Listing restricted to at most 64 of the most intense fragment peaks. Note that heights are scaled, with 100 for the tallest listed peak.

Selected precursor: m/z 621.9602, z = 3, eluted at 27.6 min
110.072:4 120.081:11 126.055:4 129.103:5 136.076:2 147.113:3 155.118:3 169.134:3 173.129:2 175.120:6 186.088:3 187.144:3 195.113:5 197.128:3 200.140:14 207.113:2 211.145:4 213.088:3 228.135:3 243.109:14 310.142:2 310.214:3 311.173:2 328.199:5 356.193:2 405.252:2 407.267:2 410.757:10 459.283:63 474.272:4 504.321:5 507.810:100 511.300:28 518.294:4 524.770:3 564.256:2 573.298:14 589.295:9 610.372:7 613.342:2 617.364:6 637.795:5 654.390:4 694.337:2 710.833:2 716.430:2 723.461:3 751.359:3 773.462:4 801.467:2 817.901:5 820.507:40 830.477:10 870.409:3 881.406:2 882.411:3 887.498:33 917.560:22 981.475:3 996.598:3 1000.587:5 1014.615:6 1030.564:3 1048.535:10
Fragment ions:
mz,ion
175.120,y1 +R
589.295,y5
870.409,y8 +GSH
564.256,y10++ +EQ
637.795,y11++ +F
694.337,y12++ +L
751.359,y13++ +N
207.113,a2
110.072,immonium H
120.081,immonium F
Best candidate: FSQNLFEQGSHPTSER - 0.90
Modified residues: none; Molecular formula: C80H118N24O28; Calculated monoisotopic mass: 1862.8547 Da; Error: +2.2 ppm; Cleavages seen: 7 of 15; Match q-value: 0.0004; Residues the ladder does not order: F1-Q3, E7-Q8, G9-H11, P12-E15

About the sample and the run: The digestion used trypsin. Peptides were fragmented with HCD and the spectra were recorded on Orbitrap Fusion Lumos.